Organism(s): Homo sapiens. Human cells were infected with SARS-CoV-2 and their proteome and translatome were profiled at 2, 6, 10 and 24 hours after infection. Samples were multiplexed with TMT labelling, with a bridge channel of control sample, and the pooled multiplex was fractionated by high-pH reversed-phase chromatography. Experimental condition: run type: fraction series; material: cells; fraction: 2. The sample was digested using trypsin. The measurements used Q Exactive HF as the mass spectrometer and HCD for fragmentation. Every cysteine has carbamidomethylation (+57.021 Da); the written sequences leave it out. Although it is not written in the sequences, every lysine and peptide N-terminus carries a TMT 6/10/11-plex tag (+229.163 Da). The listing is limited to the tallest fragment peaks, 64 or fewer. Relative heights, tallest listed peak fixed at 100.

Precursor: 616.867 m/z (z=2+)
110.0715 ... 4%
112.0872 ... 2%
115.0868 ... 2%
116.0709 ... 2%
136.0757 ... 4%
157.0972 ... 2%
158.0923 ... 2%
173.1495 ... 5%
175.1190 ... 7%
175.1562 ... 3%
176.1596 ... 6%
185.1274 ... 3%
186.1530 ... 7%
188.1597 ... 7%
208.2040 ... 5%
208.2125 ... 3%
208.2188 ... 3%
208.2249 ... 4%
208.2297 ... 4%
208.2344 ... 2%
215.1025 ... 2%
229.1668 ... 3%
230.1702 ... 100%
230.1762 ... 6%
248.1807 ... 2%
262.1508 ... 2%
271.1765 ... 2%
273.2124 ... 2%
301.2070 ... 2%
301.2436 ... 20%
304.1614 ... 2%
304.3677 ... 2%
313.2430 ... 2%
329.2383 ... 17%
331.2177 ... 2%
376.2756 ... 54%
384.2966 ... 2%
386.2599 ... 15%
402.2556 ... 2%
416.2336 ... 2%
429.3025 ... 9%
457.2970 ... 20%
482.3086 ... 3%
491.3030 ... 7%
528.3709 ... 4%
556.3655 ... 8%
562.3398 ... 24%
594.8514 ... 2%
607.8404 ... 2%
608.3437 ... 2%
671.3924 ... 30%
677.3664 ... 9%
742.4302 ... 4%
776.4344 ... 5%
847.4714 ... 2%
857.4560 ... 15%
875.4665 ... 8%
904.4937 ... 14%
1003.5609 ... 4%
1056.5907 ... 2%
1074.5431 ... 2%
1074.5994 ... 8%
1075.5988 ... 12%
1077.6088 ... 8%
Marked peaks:
cleaved tag: 230.17
y1+: 376.28
b5+: 671.39
y3+: 562.34
a1+: 301.24
b3+: 457.30
b1+: 329.24
b7+: 857.46
b2+: 386.26
y7+: 904.49
y4+: 677.37
a3+: 429.30
b4+: 556.37
y2+: 491.30
y5+: 776.43
a4+: 528.37
b6+: 742.43
y6+: 847.47
VD internal: 215.10
Assignment: VGAVDADK - 99%
Formula: C48[13C]8H95N11[15N]2O17 | Intensity explained: 70% | From protein: Protein disulfide-isomerase A6 (PDIA6, Q15084) | Organism: Homo sapiens | Precursor neutral mass: 1231.719 Da